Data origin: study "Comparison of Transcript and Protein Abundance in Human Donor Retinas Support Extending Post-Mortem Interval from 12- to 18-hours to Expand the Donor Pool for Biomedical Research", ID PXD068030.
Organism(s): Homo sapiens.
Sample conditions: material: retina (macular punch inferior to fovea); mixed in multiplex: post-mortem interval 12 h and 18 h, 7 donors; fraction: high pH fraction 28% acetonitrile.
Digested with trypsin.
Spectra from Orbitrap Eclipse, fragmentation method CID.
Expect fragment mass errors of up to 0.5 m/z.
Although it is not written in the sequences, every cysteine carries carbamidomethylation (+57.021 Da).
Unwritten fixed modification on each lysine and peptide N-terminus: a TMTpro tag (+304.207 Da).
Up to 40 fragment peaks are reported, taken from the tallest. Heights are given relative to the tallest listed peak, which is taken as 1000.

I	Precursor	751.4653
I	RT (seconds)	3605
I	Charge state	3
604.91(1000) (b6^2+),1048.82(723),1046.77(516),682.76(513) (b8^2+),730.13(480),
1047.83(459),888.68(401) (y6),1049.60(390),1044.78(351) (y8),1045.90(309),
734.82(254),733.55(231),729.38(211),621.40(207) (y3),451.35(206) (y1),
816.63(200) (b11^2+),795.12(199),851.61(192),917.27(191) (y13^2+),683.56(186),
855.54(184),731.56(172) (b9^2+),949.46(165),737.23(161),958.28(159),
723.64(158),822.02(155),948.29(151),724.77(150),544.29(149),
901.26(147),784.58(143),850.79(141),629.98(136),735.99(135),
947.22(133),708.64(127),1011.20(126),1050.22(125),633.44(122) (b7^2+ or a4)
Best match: DAGLKN(deam)GVPAVGLK (very strong)
Chemical formula: C83[13C]21H177N19[15N]6O28
Calculated monoisotopic mass: 2251.3722 Da
Bonds covered: 6 of 13
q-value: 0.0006
From protein: Coatomer subunit alpha (COPA, P53621)
Protein positions: 989-1002
Order taken from the database: A2-N6, G7-V8, A10-V11, G12-L13